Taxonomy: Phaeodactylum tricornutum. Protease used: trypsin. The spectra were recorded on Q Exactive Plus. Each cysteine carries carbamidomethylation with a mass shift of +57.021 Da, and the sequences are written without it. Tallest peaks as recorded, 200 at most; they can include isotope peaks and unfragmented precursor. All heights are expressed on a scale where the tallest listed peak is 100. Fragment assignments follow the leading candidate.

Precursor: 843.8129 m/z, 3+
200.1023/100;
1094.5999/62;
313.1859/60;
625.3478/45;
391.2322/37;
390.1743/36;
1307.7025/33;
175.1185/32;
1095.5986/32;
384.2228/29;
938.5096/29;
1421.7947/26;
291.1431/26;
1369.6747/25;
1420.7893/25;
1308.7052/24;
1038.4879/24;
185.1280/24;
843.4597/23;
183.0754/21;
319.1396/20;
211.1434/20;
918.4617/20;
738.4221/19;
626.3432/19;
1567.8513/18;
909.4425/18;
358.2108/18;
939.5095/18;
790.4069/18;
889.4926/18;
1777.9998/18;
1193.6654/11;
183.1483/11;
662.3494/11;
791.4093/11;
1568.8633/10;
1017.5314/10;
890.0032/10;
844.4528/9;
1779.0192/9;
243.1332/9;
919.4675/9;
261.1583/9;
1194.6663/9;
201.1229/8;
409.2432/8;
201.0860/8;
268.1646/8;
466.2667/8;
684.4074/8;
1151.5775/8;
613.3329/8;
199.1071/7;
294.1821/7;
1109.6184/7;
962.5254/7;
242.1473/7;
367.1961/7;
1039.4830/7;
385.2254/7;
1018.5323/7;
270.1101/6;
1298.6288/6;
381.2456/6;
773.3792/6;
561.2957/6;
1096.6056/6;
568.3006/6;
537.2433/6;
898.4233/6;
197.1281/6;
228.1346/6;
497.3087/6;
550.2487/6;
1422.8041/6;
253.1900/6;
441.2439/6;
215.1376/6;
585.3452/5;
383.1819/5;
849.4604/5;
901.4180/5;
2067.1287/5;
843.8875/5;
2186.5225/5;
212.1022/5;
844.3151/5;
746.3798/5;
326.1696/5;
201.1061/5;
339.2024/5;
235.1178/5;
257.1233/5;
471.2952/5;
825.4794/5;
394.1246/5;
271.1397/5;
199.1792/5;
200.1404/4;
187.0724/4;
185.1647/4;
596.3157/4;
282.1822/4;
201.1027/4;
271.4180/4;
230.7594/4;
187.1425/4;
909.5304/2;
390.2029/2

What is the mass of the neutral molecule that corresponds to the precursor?
(m/z − 1.00728) × 3 = 2528.417 Da.

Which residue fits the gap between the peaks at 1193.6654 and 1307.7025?
That is a gap of 114.0371, so it matches asparagine (N) (residue mass 114.0429).

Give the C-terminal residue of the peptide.
K = lysine.

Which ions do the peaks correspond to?
294.1821 y2 +FK | 391.2322 y3 +P | 625.3478 y5 +PH | 738.4221 y6 +L | 938.5096 y8 +AE | 1094.5999 y10 +GV | 1193.6654 y11 +V | 1307.7025 y12 +N | 1420.7893 y13 +I | 1567.8513 y14 +F | 1777.9998 y16 +PL | 889.4926 y16(2+) | 200.1023 b2 +AQ | 313.1859 b3 +L | 384.2228 b4 +A | 497.3087 b5 +L | 1109.6184 b11 | 849.4604 y7-18 | 183.0754 b2-17 | 367.1961 b4-17 | 183.1483 internal PL-28 | 185.1280 internal LA | 199.1071 internal PT | 200.1404 internal IN-28 | 201.0860 internal AE | 211.1434 internal PL | 215.1376 internal EL-28 | 228.1346 internal IN | 235.1178 internal PH | 242.1473 internal QL | 243.1332 internal EL | 261.1583 internal LF | 268.1646 internal LGP | 271.1397 internal NVG | 339.2024 internal ALGP | 358.2108 internal PLF | 409.2432 internal PTPL | 471.2952 internal PLFI | 684.4074 internal PLFINV | 385.2254 b4+i | 939.5095 y8+i | 1095.5986 y10+i | 1096.6056 y10+2i | 1194.6663 y11+i | 1308.7052 y12+i | 1421.7947 y13+i | 1422.8041 y13+2i | 1568.8633 y14+i

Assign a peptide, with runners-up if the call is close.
{"AQLALGPTPLFINVGVAELPHPFK": "99%"}

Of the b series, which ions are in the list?
b2, b3, b4, b5 and b11.

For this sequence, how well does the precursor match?
+0.5 ppm, based on a calculated m/z of 843.8124.